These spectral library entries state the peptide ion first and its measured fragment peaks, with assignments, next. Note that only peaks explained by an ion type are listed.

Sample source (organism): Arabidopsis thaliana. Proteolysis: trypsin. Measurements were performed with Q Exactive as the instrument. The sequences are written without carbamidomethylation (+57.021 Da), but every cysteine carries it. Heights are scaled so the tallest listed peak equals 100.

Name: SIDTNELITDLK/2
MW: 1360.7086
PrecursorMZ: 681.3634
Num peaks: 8
476.272 24 y4
589.360 19 y5
702.440 19 y6
831.487 15 y7
945.526 21 y8
1046.575 27 y9
1143.588 18 y10-18
1161.600 100 y10
Estimated confidence: 0.99